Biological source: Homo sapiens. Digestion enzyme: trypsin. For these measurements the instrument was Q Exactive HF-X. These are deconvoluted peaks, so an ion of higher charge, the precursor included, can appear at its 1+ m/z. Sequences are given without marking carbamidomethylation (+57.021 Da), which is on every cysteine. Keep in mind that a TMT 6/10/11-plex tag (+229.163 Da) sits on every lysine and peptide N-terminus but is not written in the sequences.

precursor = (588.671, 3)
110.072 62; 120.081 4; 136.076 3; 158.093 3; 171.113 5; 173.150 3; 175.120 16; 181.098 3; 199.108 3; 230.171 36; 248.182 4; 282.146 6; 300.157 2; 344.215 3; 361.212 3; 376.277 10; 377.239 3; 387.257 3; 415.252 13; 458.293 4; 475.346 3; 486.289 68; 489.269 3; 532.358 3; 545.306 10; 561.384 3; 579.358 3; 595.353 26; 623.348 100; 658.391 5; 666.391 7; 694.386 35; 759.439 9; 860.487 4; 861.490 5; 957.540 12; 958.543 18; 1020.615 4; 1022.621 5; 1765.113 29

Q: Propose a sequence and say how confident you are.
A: NAAHALPTTLGALER, probability 99%

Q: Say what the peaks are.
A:
| m/z | ion |
|---|---|
| 110.072 | imm(H) |
| 158.093 | y1-NH3+ |
| 171.113 | internal LG |
| 175.120 | y1+ |
| 181.098 | internal PT-H2O |
| 199.108 | internal PT |
| 230.171 | cleaved tag |
| 282.146 | internal PTT-H2O |
| 300.157 | internal PTT |
| 344.215 | b1+ |
| 387.257 | a2+ |
| 415.252 | b2+ |
| 458.293 | a3+ |
| 486.289 | b3+ |
| 545.306 | y5+ |
| 595.353 | a4+ |
| 623.348 | b4+ |
| 658.391 | y6+ |
| 666.391 | a5+ |
| 694.386 | b5+ |
| 759.439 | y7+ |
| 860.487 | y8+ |
| 957.540 | y9+ |

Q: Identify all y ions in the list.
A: y1, y5, y6, y7, y8 and y9.

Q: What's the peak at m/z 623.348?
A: m/z 623.348 corresponds to b4+, i.e. the first 4 residues (NAAH), charge 1+.

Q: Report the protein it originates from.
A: Procollagen galactosyltransferase 1 (COLGALT1, Q8NBJ5), residues 62 to 76.